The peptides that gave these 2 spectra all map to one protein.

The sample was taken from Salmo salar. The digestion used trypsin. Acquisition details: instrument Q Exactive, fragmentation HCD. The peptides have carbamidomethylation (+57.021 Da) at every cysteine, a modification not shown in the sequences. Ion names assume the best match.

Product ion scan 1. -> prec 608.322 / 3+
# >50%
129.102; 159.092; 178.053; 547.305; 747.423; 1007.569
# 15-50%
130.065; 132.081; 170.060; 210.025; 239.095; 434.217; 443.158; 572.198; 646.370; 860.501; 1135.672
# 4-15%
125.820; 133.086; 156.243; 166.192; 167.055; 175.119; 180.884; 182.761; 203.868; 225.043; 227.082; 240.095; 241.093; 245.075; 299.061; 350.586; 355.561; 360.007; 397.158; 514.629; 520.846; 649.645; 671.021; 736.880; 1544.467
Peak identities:
175.119,y1 +R
434.217,y3 +CV
547.305,y4 +L
646.370,y5 +V
747.423,y6 +T
860.501,y7 +L
1007.569,y8 +F
1135.672,y9 +K
245.075,internal DE
159.092,imm W
Putative IDs: {"WGTDEVKFLTVLCVR": "confident"}

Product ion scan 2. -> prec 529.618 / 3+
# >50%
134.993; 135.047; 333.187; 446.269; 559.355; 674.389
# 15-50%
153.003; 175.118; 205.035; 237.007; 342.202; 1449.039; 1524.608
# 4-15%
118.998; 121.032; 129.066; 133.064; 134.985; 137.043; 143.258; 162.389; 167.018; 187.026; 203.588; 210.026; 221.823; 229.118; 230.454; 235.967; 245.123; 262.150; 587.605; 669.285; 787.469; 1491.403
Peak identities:
175.118,y1 +R
262.150,y2 +S
333.187,y3 +A
446.269,y4 +L
559.355,y5 +I
674.389,y6 +D
787.469,y7 +I
129.066,b2 +GA
245.123,y2-17
669.285,b8-18
229.118,internal ID
342.202,internal LID
Putative IDs: {"GAGTEEAALIDILASR": "confident"}

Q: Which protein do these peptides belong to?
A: Annexin (anxa4, A0A1S3L6C5).

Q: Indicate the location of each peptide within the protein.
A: GAGTEEAALIDILASR (103-118), WGTDEVKFLTVLCVR (188-202).

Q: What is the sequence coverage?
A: Coverage = 31/319 residues = 10%.